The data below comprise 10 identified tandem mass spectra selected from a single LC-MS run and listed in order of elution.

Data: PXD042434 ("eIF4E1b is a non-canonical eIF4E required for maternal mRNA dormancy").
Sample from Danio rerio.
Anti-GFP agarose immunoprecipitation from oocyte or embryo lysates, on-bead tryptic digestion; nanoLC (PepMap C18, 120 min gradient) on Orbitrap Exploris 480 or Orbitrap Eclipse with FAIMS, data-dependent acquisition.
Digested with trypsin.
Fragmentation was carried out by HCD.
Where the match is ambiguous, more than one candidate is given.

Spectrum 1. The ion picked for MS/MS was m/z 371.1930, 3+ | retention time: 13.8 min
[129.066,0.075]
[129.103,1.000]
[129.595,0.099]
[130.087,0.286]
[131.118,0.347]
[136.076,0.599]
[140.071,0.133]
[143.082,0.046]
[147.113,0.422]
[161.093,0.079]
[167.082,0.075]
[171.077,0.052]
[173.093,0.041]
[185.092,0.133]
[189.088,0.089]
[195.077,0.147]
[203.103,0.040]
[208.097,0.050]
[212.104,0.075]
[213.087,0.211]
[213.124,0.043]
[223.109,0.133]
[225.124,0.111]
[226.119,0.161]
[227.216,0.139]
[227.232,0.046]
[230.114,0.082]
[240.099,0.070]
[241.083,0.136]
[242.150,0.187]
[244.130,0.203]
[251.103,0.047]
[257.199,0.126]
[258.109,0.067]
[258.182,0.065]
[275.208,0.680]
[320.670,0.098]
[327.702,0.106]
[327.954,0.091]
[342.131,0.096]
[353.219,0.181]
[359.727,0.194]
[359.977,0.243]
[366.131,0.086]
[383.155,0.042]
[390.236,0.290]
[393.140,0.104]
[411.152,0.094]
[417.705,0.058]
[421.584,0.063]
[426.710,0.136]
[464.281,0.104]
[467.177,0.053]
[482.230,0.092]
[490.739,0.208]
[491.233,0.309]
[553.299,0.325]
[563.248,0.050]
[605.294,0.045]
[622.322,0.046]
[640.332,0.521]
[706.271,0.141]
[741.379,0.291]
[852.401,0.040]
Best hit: LQETSYDKK
How sure: very strong
Identified fragments:
m/z 129.103: y1-18
m/z 129.595: y2-17^2
m/z 130.087: y1-17
m/z 136.076: imm Y
m/z 147.113: y1
m/z 161.093: int. TS-28
m/z 171.077: int. TS-18
m/z 189.088: int. TS
m/z 223.109: int. SY-28
m/z 225.124: b2-17
m/z 230.114: int. QE-28
m/z 240.099: int. QE-18
m/z 242.150: b2
m/z 244.130: int. DK
m/z 251.103: int. SY
m/z 257.199: y2-18
m/z 258.109: int. QE
m/z 258.182: y2-17
m/z 275.208: y2
m/z 320.670: y5^2
m/z 366.131: int. SYD
m/z 390.236: y3
m/z 426.710: y7-18^2
m/z 467.177: int. TSYD
m/z 490.739: y8-18^2
m/z 491.233: y8-17^2
m/z 553.299: y4
m/z 622.322: y5-18
m/z 640.332: y5
m/z 741.379: y6

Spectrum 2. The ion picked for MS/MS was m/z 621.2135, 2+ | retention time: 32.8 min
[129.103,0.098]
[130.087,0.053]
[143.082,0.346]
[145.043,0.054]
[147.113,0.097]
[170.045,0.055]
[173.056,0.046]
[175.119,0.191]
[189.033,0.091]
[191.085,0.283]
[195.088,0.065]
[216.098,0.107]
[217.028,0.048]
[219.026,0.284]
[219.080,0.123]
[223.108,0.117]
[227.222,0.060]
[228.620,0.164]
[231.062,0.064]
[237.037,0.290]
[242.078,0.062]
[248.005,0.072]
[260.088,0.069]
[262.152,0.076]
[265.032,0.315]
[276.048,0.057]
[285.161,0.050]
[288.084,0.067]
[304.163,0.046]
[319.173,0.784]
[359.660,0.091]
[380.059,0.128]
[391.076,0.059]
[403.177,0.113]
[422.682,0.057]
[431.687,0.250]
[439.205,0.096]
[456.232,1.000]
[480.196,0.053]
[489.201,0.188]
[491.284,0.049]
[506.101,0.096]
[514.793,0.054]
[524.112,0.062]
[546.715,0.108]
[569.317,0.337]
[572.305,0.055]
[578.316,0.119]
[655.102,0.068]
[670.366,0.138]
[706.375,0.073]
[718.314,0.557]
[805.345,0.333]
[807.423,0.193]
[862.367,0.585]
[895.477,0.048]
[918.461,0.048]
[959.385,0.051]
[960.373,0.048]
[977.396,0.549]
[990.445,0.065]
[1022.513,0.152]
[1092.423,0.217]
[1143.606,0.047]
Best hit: C[+45.9877]DDGSC[+45.9877]IHGSR
How sure: strong
Identified fragments:
m/z 173.056: int. DG
m/z 175.119: y1
m/z 195.088: int. HG
m/z 231.062: int. DD
m/z 237.037: a2
m/z 242.078: int. DGS-18
m/z 260.088: int. DGS
m/z 262.152: y2
m/z 265.032: b2
m/z 285.161: y5^2
m/z 288.084: int. DDG
m/z 319.173: y3
m/z 359.660: y6^2
m/z 380.059: b3
m/z 403.177: y7^2
m/z 422.682: y8-18^2
m/z 431.687: y8^2
m/z 439.205: y4-17
m/z 456.232: y4
m/z 480.196: y9-18^2
m/z 489.201: y9^2
m/z 506.101: b5-18
m/z 524.112: b5
m/z 546.715: y10^2
m/z 569.317: y5
m/z 655.102: b6-18
m/z 718.314: y6
m/z 805.345: y7
m/z 862.367: y8
m/z 959.385: y9-18
m/z 960.373: y9-17
m/z 977.396: y9
m/z 1092.423: y10

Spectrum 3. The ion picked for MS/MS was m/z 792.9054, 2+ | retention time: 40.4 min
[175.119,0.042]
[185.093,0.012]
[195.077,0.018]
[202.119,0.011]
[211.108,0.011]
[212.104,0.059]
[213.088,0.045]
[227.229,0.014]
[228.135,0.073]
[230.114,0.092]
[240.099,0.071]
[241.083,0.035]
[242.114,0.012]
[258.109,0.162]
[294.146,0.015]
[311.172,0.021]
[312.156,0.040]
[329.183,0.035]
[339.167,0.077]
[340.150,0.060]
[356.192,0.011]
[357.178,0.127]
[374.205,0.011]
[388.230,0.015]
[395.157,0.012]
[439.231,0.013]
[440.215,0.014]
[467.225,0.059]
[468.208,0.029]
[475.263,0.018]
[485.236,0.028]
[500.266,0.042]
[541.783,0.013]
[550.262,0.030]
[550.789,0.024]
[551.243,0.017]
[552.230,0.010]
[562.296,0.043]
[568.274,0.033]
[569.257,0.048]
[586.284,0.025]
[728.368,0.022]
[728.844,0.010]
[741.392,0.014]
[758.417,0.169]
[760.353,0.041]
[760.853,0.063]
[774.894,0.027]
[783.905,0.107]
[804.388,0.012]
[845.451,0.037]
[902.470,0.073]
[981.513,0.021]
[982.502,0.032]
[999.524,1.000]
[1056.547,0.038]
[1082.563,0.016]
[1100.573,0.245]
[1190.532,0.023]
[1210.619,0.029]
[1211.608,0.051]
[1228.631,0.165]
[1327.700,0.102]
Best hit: QEVQTPGSPVSSGGVR
How sure: very strong
Identified fragments:
m/z 175.119: y1
m/z 185.093: int. SP
m/z 228.135: int. VQ
m/z 230.114: a2
m/z 240.099: b2-18
m/z 241.083: b2-17
m/z 242.114: int. PGS
m/z 258.109: b2
m/z 329.183: a3
m/z 339.167: b3-18
m/z 340.150: b3-17
m/z 357.178: b3
m/z 388.230: y4
m/z 467.225: b4-18
m/z 468.208: b4-17
m/z 475.263: y5
m/z 485.236: b4
m/z 500.266: y11^2
m/z 541.783: y12-18^2
m/z 550.789: y12^2
m/z 562.296: y6
m/z 568.274: b5-18
m/z 569.257: b5-17
m/z 586.284: b5
m/z 741.392: y8-17
m/z 758.417: y8
m/z 783.905: prec-18^2
m/z 845.451: y9
m/z 902.470: y10
m/z 981.513: y11-18
m/z 982.502: y11-17
m/z 999.524: y11
m/z 1082.563: y12-18
m/z 1100.573: y12
m/z 1210.619: y13-18
m/z 1211.608: y13-17
m/z 1228.631: y13
m/z 1327.700: y14

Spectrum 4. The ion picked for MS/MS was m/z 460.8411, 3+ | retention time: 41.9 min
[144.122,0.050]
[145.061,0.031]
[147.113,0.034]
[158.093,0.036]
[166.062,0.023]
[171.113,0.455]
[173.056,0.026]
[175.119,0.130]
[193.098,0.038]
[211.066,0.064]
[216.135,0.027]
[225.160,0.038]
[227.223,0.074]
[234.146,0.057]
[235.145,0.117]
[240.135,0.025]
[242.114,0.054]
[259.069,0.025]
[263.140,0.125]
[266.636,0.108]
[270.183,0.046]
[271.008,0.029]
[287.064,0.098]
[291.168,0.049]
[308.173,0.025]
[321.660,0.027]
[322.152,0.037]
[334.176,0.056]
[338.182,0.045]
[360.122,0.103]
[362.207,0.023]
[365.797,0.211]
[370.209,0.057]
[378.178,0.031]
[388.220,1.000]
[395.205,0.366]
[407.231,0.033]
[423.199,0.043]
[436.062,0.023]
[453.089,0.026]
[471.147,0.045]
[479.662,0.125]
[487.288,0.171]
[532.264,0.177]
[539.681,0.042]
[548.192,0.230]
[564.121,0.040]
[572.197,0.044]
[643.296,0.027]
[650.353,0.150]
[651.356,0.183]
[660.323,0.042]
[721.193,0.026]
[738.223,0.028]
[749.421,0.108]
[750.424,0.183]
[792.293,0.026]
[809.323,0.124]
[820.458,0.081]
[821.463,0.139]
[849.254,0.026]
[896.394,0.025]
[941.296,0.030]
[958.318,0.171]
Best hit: DGIHC[+45.9877]C[+45.9877]QHGYR
How sure: strong
Identified fragments:
m/z 145.061: a2
m/z 158.093: y1-17
m/z 173.056: b2
m/z 175.119: y1
m/z 266.636: y4^2
m/z 308.173: int. GIH
m/z 322.152: y5-17^2
m/z 338.182: y2
m/z 365.797: y8^3
m/z 378.178: y3-17
m/z 395.205: y3
m/z 423.199: b4
m/z 436.062: int. HC[+45.9877]C[+45.9877]
m/z 471.147: y7-17^2
m/z 479.662: y7^2
m/z 532.264: y4
m/z 539.681: y8-17^2
m/z 548.192: y8^2
m/z 564.121: int. HC[+45.9877]C[+45.9877]Q
m/z 572.197: b5
m/z 643.296: y5-17
m/z 660.323: y5
m/z 721.193: b6
m/z 792.293: y6-17
m/z 809.323: y6
m/z 849.254: b7
m/z 941.296: y7-17
m/z 958.318: y7
Likely co-fragmented peptide: VAVYVPGSK (2+, m/z 460.27): y1 147.113, b2 171.113, y2 234.146, b3 270.183, y3 291.168, y4 388.220, y5 487.288, y6 650.353, y7 749.421, y8 820.458

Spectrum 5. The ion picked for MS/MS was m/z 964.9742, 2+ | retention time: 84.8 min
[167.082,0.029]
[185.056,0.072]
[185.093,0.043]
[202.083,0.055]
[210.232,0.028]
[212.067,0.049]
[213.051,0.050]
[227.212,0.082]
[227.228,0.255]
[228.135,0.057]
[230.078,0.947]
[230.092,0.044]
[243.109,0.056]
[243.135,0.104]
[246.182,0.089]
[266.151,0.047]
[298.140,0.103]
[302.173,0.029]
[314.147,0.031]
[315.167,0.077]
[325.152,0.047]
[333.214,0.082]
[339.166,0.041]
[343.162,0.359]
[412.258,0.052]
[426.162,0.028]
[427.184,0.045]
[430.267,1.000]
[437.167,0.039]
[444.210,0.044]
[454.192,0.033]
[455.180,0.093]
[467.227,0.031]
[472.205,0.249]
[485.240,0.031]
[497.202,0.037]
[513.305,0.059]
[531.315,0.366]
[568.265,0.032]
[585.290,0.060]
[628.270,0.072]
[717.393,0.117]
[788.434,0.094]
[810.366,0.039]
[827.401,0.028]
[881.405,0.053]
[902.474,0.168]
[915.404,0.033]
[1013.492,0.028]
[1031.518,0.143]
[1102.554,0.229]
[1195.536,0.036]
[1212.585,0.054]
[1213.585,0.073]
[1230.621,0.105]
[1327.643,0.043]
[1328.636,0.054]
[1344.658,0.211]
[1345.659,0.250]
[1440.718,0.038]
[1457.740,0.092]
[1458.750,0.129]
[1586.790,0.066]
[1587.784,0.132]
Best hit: DNIELNQAENAWTPSVK
How sure: very strong
Identified fragments:
m/z 167.082: int. PS-18
m/z 185.093: int. PS
m/z 202.083: a2
m/z 212.067: b2-18
m/z 213.051: b2-17
m/z 228.135: int. NI
m/z 230.078: b2
m/z 243.109: int. NQ
m/z 243.135: int. IE
m/z 246.182: y2
m/z 314.147: int. NQA
m/z 315.167: a3
m/z 325.152: b3-18
m/z 333.214: y3
m/z 343.162: b3
m/z 412.258: y4-18
m/z 430.267: y4
m/z 444.210: a4
m/z 454.192: b4-18
m/z 455.180: b4-17
m/z 472.205: b4
m/z 485.240: int. ELNQ
m/z 513.305: y5-18
m/z 531.315: y5
m/z 568.265: b5-17
m/z 585.290: b5
m/z 717.393: y6
m/z 788.434: y7
m/z 810.366: b7-17
m/z 881.405: b8-17
m/z 902.474: y8
m/z 1031.518: y9
m/z 1102.554: y10
m/z 1195.536: b11-17
m/z 1213.585: y11-17
m/z 1230.621: y11
m/z 1327.643: y12-17
m/z 1328.636: y12-17 13C
m/z 1344.658: y12
m/z 1345.659: y12 13C
m/z 1440.718: y13-17
m/z 1457.740: y13
m/z 1458.750: y13 13C
m/z 1586.790: y14

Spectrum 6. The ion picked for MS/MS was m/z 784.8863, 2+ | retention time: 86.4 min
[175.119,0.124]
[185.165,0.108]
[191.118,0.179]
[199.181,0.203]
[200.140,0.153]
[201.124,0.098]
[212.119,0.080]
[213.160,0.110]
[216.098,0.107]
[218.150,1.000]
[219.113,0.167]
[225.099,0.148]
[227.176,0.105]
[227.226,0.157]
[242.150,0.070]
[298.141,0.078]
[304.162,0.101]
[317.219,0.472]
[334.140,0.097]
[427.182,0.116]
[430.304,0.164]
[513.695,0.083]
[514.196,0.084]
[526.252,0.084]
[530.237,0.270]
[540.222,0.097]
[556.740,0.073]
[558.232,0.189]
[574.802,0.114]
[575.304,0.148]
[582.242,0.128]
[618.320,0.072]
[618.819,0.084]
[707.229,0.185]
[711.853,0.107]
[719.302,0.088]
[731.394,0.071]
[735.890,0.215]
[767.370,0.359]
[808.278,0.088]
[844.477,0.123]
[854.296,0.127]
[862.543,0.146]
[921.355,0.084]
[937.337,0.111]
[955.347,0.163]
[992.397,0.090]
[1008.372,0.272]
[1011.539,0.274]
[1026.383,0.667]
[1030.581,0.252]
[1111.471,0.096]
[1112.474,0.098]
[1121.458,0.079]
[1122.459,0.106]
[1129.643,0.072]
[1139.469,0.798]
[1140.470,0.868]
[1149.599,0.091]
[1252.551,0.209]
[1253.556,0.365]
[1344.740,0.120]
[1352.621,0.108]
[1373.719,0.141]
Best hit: FADSHC[+45.9877]FTALIVAK
How sure: strong
Identified fragments:
m/z 185.165: int. IV-28
m/z 191.118: a2
m/z 199.181: int. LI-28
m/z 200.140: y2-18
m/z 201.124: y2-17
m/z 213.160: int. IV
m/z 218.150: y2
m/z 219.113: b2
m/z 225.099: int. SH
m/z 227.176: int. LI
m/z 317.219: y3
m/z 334.140: b3
m/z 430.304: y4
m/z 513.695: b9^2
m/z 514.196: b9^2 13C
m/z 530.237: a5
m/z 540.222: b5-18
m/z 558.232: b5
m/z 574.802: y10^2
m/z 575.304: y10^2 13C
m/z 618.320: y11^2
m/z 618.819: y11^2 13C
m/z 707.229: b6
m/z 854.296: b7
m/z 862.543: y8
m/z 937.337: b8-18
m/z 955.347: b8
m/z 1008.372: b9-18
m/z 1011.539: y9
m/z 1026.383: b9
m/z 1111.471: a10
m/z 1112.474: a10 13C
m/z 1121.458: b10-18
m/z 1122.459: b10-18 13C
m/z 1139.469: b10
m/z 1140.470: b10 13C
m/z 1252.551: b11

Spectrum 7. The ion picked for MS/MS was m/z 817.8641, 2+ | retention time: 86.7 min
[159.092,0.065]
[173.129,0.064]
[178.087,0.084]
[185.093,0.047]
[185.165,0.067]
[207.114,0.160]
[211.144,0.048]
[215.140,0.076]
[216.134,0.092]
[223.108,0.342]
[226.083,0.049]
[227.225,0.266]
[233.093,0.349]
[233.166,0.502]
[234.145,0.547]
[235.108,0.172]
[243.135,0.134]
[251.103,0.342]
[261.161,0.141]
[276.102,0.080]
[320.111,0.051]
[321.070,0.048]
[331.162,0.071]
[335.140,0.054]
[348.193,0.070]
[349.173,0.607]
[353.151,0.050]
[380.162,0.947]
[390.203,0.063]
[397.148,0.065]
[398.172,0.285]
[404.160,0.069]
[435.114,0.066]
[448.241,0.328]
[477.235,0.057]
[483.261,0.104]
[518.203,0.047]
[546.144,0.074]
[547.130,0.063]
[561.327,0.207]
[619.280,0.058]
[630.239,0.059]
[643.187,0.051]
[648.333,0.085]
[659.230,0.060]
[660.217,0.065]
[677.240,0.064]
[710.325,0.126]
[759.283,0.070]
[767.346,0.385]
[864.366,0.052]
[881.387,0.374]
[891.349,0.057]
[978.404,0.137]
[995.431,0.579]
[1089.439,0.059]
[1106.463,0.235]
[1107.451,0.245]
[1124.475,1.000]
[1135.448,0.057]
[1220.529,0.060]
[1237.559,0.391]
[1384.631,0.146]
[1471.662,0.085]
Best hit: YSFIENNGC[+45.9877]LVDSK
How sure: strong
Identified fragments:
m/z 207.114: int. SF-28
m/z 215.140: int. IE-28
m/z 216.134: y2-18
m/z 223.108: a2
m/z 233.093: b2-18
m/z 233.166: int. FI-28
m/z 234.145: y2
m/z 235.108: int. SF
m/z 243.135: int. IE
m/z 251.103: b2
m/z 261.161: int. FI
m/z 320.111: int. GC[+45.9877]L
m/z 321.070: int. NGC[+45.9877]
m/z 331.162: y3-18
m/z 348.193: int. SFI
m/z 349.173: y3
m/z 380.162: b3-18
m/z 390.203: int. FIE
m/z 398.172: b3
m/z 435.114: int. NNGC[+45.9877]
m/z 448.241: y4
m/z 477.235: int. SFIE
m/z 561.327: y5
m/z 619.280: y11^2
m/z 710.325: y6
m/z 767.346: y7
m/z 864.366: y8-17
m/z 881.387: y8
m/z 978.404: y9-17
m/z 995.431: y9
m/z 1106.463: y10-18
m/z 1107.451: y10-17
m/z 1124.475: y10
m/z 1220.529: y11-17
m/z 1237.559: y11
m/z 1384.631: y12
m/z 1471.662: y13

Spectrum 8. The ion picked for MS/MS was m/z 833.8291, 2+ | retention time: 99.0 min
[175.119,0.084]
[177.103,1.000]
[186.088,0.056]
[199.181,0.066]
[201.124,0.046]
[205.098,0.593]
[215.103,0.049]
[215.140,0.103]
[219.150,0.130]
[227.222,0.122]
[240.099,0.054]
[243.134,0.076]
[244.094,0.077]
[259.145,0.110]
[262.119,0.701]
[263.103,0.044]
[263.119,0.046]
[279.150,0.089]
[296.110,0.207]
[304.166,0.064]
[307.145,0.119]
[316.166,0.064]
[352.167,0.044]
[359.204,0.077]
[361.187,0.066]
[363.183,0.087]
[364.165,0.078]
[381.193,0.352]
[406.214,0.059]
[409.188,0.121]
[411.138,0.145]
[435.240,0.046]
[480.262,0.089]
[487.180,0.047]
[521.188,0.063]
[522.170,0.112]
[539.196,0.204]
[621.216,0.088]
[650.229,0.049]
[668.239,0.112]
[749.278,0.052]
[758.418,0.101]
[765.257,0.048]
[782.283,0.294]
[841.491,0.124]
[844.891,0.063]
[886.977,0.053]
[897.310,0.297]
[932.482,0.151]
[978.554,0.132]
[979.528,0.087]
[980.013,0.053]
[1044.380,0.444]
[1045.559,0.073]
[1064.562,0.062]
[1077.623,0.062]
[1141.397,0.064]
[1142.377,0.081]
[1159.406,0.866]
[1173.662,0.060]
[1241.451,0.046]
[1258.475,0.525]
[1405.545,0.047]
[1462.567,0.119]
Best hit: GFGFVDFDNEQDC[+45.9877]K
How sure: strong
Identified fragments:
m/z 177.103: a2
m/z 205.098: b2
m/z 215.103: int. VD
m/z 244.094: int. NE
m/z 262.119: b3
m/z 263.103: int. DF
m/z 296.110: y2
m/z 304.166: int. GFV
m/z 352.167: int. FGF
m/z 381.193: a4
m/z 409.188: b4
m/z 411.138: y3
m/z 487.180: int. DNEQ
m/z 521.188: y4-18
m/z 522.170: y4-17
m/z 539.196: y4
m/z 650.229: y5-18
m/z 668.239: y5
m/z 765.257: y6-17
m/z 782.283: y6
m/z 897.310: y7
m/z 1044.380: y8
m/z 1141.397: y9-18
m/z 1142.377: y9-17
m/z 1159.406: y9
m/z 1241.451: y10-17
m/z 1258.475: y10
m/z 1405.545: y11
m/z 1462.567: y12

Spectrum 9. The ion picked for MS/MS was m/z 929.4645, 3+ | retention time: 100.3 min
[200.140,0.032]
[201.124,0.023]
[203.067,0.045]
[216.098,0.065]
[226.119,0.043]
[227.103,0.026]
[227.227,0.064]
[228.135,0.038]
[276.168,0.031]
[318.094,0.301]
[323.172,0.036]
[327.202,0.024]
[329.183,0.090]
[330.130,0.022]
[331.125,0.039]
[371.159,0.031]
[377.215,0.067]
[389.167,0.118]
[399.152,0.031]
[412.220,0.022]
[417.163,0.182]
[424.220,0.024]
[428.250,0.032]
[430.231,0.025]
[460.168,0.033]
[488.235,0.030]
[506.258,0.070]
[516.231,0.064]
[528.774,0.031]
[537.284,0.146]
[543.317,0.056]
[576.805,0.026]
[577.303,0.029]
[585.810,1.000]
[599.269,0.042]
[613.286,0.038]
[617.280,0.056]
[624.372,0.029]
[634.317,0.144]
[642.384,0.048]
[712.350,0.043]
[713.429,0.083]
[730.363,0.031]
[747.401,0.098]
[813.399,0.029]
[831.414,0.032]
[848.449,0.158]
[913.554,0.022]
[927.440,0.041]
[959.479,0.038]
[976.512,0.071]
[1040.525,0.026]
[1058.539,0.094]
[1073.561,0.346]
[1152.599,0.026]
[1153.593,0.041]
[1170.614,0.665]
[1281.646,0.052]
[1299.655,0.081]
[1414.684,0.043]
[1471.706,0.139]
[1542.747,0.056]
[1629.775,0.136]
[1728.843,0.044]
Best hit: SDDVVTLTNIVSAGDEPPQTLQETTR
How sure: very strong
Identified fragments:
m/z 200.140: int. NI-28
m/z 201.124: int. VT
m/z 203.067: b2
m/z 216.098: int. TN
m/z 226.119: int. PQ
m/z 227.103: int. EP
m/z 228.135: int. NI
m/z 276.168: y2
m/z 318.094: b3
m/z 323.172: int. PPQ
m/z 327.202: int. NIV
m/z 329.183: int. LTN
m/z 330.130: int. DDV
m/z 331.125: int. SAGD
m/z 377.215: y3
m/z 389.167: a4
m/z 399.152: b4-18
m/z 417.163: b4
m/z 424.220: int. PPQT
m/z 428.250: int. TNIV
m/z 430.231: int. TLTN
m/z 488.235: a5
m/z 506.258: y4
m/z 516.231: b5
m/z 528.774: y9-17^2
m/z 537.284: y9^2
m/z 576.805: y10-18^2
m/z 577.303: y10-17^2
m/z 585.810: y10^2
m/z 599.269: b6-18
m/z 617.280: b6
m/z 634.317: y5
m/z 712.350: b7-18
m/z 730.363: b7
m/z 747.401: y6
m/z 813.399: b8-18
m/z 831.414: b8
m/z 848.449: y7
m/z 927.440: b9-18
m/z 959.479: y8-17
m/z 976.512: y8
m/z 1040.525: b10-18
m/z 1058.539: b10
m/z 1073.561: y9
m/z 1152.599: y10-18
m/z 1153.593: y10-17
m/z 1170.614: y10
m/z 1281.646: y11-18
m/z 1299.655: y11
m/z 1414.684: y12
m/z 1471.706: y13
m/z 1542.747: y14
m/z 1629.775: y15
m/z 1728.843: y16

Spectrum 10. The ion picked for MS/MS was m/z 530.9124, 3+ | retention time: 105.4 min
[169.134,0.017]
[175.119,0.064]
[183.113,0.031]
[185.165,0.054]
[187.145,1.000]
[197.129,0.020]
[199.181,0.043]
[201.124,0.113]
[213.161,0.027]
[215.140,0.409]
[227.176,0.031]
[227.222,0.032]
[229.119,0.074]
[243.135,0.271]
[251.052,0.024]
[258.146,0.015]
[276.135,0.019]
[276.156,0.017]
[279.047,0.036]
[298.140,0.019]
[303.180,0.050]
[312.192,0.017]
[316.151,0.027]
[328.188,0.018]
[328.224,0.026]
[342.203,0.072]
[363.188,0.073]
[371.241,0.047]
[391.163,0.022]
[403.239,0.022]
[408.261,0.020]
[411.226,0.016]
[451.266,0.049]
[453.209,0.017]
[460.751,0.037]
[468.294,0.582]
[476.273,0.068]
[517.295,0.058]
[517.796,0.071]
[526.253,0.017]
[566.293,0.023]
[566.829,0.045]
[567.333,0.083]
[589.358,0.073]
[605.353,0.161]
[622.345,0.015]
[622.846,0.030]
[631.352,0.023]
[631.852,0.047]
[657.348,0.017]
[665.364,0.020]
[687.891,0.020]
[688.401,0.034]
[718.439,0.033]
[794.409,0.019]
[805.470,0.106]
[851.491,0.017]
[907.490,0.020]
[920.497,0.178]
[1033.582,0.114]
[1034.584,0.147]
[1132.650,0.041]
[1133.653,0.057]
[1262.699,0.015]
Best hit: C[+45.9877]EFQDAYVLLSEK
How sure: strong
Identified fragments:
m/z 251.052: a2
m/z 258.146: y2-18
m/z 276.156: y2
m/z 279.047: b2
m/z 363.188: y3
m/z 476.273: y4
m/z 589.358: y5
m/z 851.491: y7
Likely co-fragmented peptide: TLLEVLDSLHPPVR (3+, m/z 530.31): y1 175.119, b2 215.140, b3 328.224, y3 371.241, y4 468.294, y5 605.353, y6 718.439, y7 805.470, y8 920.497, y9 1033.582, y10 1132.650